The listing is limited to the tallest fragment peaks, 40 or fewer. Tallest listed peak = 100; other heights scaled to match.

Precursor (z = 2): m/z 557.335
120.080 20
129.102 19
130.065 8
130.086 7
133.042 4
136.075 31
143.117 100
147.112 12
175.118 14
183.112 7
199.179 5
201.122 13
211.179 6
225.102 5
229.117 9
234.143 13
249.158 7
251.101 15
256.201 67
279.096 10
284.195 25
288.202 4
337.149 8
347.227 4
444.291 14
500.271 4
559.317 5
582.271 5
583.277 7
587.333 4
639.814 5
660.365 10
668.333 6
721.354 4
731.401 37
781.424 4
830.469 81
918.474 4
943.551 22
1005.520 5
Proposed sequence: (+57.02)-ILVATDLVGR (0.85); alternatively none of these (0.15)
PTMs: carbamidomethylation on the N-terminus; Molecular formula: C49H88N14O15; Theoretical neutral mass: 1112.6554 Da; Matched intensity: 63%; Bond coverage: 7 of 9; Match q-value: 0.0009; Measured neutral mass: 1112.655 Da; Residues the ladder does not order: L7-G9
Peaks accounted for:
175.12,y1
444.29,y4
559.32,y5
660.37,y6
731.40,y7
830.47,y8
943.55,y9
284.20,b2
143.12,a1
256.20,a2
201.12,int. DL-CO
229.12,int. DL

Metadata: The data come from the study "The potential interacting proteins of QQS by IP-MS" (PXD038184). Biological source: Arabidopsis thaliana. Sample details: material: anthers; time: flower stage 12-15; extract: immunoprecipitate. The proteins were cleaved with trypsin. For these measurements the instrument was LTQ and fragmentation was done by HCD.